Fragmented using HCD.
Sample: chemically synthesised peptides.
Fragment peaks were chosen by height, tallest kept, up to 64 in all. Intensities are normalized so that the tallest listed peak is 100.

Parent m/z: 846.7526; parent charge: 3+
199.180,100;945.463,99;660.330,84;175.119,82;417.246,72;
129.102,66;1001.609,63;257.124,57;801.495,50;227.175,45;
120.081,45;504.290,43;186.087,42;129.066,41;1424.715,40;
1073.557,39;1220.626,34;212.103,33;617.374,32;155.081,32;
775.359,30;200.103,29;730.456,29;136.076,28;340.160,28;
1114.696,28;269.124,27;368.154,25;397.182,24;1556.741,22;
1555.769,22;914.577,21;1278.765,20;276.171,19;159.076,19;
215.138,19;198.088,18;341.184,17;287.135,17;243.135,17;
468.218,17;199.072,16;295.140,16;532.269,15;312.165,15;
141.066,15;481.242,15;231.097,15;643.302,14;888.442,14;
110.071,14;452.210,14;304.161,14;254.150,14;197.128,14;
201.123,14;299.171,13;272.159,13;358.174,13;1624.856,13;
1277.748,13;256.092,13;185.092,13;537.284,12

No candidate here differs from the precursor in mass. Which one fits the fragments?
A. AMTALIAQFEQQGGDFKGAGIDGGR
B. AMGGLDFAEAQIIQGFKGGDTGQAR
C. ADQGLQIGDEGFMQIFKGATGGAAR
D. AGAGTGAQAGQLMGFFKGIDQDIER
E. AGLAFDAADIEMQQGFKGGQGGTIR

AGAGTGAQAGQLMGFFKGIDQDIER (D). The number of matched b and y ions is 1 for A, 2 for B, 2 for C, 17 for D and 3 for E.

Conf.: 0.99
Matched peaks:
120.081: imm F
129.066: b_2
141.066: int GT-H2O
159.076: int GT
175.119: y_1
186.087: int GQ
200.103: b_3
215.138: int IE-CO
243.135: int IE
257.124: b_4
276.171: int FK
287.135: y_2-NH3
299.171: int GQL
304.161: y_2
340.160: b_5-H2O
358.174: b_5
397.182: b_6-H2O
417.246: y_3
468.218: b_7-H2O
532.269: y_4
537.284: y_9++
643.302: y_5-NH3
660.330: y_5
775.359: y_6
888.442: y_7
945.463: y_8
1073.557: y_9
1220.626: y_10
1424.715: y_12
1555.769: y_13